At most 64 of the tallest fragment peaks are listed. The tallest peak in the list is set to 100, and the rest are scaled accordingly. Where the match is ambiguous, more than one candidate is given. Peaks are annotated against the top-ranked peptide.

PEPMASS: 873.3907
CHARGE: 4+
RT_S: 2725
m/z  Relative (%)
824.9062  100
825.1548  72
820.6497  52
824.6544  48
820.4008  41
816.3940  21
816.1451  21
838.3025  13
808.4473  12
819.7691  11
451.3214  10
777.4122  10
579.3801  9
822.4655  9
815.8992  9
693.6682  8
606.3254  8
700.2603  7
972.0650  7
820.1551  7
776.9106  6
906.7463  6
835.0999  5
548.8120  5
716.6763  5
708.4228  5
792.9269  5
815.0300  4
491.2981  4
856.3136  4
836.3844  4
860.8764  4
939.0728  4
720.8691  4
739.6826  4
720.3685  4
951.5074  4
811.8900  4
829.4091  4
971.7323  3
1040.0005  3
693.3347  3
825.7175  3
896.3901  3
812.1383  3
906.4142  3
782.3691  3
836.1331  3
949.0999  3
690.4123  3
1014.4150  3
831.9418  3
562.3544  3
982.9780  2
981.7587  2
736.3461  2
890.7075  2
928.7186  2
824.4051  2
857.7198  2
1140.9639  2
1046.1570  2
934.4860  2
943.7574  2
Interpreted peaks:
- 451.3214: y(1) +K(+304.21)
- 579.3801: y(2) +Q
- 708.4228: y(3) +E
- 822.4655: y(4) +N
- 951.5074: y(5) +E
- 491.2981: b(3)(2+) +(+304.21)-K(+304.21)ED
- 548.8120: b(4)(2+) +D
- 606.3254: b(5)(2+) +D
- 720.3685: b(7)(2+) +NN
- 776.9106: b(8)(2+) +I
- 693.3347: b(12)(3+)
- 562.3544: y(2)-NH3
- 690.4123: y(3)-H2O
- 934.4860: y(5)-NH3
- 720.8691: b(7)(2+) M+1
- 777.4122: b(8)(2+) M+1
Leading candidate: (+304.21)-K(+304.21)EDDDNNIHC(+57.02)NNS(+79.97)S(+79.97)QENEQK(+304.21)
Certainty: 0.90
PTMs: a TMTpro tag on the N-terminus, a TMTpro tag on K1, carbamidomethylation on C10, phosphorylation on S13, phosphorylation on S14 and a TMTpro tag on K20
Formula: C116[13C]21H221N35[15N]6O58P2S
Theoretical neutral mass: 3489.5327 Da
Error: +0.3 ppm
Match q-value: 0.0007
Measured neutral mass: 3489.534 Da

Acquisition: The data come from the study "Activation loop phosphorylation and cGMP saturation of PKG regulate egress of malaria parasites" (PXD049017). Source organism: Plasmodium falciparum 3D7. The peptides come from proteins digested with trypsin. For these measurements the instrument was Orbitrap Eclipse and fragmentation was done by CID.